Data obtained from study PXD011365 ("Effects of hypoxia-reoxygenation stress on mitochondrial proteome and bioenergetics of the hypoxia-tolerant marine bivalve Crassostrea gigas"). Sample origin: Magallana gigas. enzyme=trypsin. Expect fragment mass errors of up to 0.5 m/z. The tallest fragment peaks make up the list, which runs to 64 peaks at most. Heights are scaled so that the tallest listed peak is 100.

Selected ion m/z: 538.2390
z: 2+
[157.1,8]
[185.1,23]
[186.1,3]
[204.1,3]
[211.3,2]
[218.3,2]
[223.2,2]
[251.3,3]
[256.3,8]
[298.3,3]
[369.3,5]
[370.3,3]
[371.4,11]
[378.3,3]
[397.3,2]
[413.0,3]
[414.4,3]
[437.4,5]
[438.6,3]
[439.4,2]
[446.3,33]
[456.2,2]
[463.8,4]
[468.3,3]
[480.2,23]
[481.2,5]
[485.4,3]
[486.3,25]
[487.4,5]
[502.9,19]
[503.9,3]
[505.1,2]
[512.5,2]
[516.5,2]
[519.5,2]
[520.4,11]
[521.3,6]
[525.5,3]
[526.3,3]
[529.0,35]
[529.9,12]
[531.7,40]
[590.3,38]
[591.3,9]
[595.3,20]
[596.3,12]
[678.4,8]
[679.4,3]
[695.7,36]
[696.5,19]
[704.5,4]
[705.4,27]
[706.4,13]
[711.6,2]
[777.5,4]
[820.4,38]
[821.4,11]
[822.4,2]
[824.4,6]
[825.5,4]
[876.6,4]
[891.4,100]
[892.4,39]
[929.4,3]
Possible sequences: {"ALADDPDC[Carbamidomethyl]AK": 0.99}
Monoisotopic mass: 1074.4652 Da
Matched intensity: 61%
Bond coverage: 8 of 9
Stretches of unproven order: P6-D7
Peak identities: a2 157.1 | b2 185.1 | y2 218.3 | b3 256.3 | b4 371.4 | y3 378.3 | y8 2+ 446.3 | b5-H2O 468.3 | b5 486.3 | b5 13C 487.4 | y9 2+ 502.9 | p-H2O 2+ 529.0 | y5 590.3 | y5 13C 591.3 | y6 705.4 | y6 13C 706.4 | y7 820.4 | y7 13C 821.4 | y8 891.4 | y8 13C 892.4 | b9 929.4